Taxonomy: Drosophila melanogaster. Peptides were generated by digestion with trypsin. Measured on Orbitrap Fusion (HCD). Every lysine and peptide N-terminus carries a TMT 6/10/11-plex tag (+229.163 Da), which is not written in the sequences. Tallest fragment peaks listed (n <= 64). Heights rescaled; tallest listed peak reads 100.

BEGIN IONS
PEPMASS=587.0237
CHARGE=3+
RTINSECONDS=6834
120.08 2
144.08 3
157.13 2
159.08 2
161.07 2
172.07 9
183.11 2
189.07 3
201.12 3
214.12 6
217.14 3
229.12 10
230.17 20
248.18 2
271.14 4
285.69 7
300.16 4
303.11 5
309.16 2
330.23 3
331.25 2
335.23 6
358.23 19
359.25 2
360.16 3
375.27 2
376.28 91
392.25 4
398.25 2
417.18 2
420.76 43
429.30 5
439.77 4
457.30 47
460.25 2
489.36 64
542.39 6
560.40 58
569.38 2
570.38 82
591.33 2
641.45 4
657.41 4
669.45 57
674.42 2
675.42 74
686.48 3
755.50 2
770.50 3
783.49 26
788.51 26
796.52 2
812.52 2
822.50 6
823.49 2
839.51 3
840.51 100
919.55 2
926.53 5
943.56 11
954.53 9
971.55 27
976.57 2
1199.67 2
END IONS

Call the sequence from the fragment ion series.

With m/z 587.0237 and charge 3+, the precursor has a neutral mass of 1758.049 Da.

y ladder as read from the C-terminus, with water plus a proton (19.018) as the base:
y1 376.28: +357.26 = K(+229.16)
y2 489.36: +113.08 = L/I
y3 560.40: +71.04 = A
y4 675.42: +115.02 = D
y5 788.51: +113.09 = L/I
y6 919.55: +131.04 = M
y7 976.57: +57.02 = G
Going from the last y ion to the whole peptide (MH+): 782.49 = residues not identified by this step

b ions, from the N-terminus, starting at a proton (1.007):
b1 358.23: +357.22 = Q with the terminal +229.16
b2 457.30: +99.07 = V
b3 570.38: +113.08 = L/I
b4 669.45: +99.07 = V
b5 783.49: +114.04 = N
b6 840.51: +57.02 = G
b7 971.55: +131.04 = M
b9 1199.67: +228.12 = possibly D + L/I, or E + V
Interval from the last b ion to the full peptide (MH+ less H2O): 541.38 = residues not identified by this step

The matching sequence is QVLVNGMLDALK, which has a calculated mass of 1758.048 Da. Caveat: nothing in these steps tells L from I.

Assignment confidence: very high
Annotated peaks: internal NG-CO (144.08), internal GM-CO (161.07), internal NG (172.07), internal GM (189.07), internal LD-CO (201.12), internal VN (214.12), internal LD (229.12), tag ion (230.17), internal VNG (271.14), internal LDA (300.16), internal NGM (303.11), a1 (330.23), b1 (358.23), y1-NH3 (359.25), internal MLD (360.16), y1 (376.28), internal GMLD (417.18), a2 (429.30), b2 (457.30), y2 (489.36), a3 (542.39), y3 (560.40), b3 (570.38), a4 (641.45), y4-H2O (657.41), b4 (669.45), y4 (675.42), a5 (755.50), y5-H2O (770.50), b5 (783.49), y5 (788.51), a6 (812.52), b6-H2O (822.50), b6-NH3 (823.49), b6 (840.51), y6 (919.55), a7 (943.56), b7-NH3 (954.53), b7 (971.55), y7 (976.57), b9 (1199.67)